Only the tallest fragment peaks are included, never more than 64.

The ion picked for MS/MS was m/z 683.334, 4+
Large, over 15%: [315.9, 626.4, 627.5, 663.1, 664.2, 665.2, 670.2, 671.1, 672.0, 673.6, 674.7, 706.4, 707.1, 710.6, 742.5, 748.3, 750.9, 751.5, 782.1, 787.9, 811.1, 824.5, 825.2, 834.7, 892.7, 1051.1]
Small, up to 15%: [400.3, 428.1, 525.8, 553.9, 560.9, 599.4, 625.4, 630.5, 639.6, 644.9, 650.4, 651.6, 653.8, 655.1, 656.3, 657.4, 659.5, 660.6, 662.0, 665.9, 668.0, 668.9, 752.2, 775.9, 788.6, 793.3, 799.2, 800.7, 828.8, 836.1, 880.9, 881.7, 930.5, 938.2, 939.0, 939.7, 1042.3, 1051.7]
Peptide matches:
* DNASTLTPDKLYSAFHDSHPSASIR [confident, 99%]
PTMs: none | Molecular formula: C118H180N34O41 | Matched intensity: 36% | Backbone bonds with an ion: 13 of 24 | Precursor neutral mass: 2729.307 Da | Order not fixed by the main ion series: D1-N2, T7-L11, S18-H19, P20-R25
Marked peaks: {"811.1": "y22+++", "782.1": "y21+++", "834.7": "y23+++", "710.6": "y19+++", "706.4": "y13++", "1051.1": "b19++", "627.5": "y11++", "663.1": "y12++", "748.3": "y20+++", "787.9": "y14++", "630.5": "y6", "881.7": "b16++", "660.6": "b12++", "553.9": "y10++", "939.0": "b17++", "525.8": "y14+++", "653.8": "y12-H2O++"}

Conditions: The study covers Bathymodiolus thermophilus and Bathymodiolus azoricus. The sample: material: gill tissue. Cleaved with trypsin. MS2 resolution: low (0.5 m/z tolerance).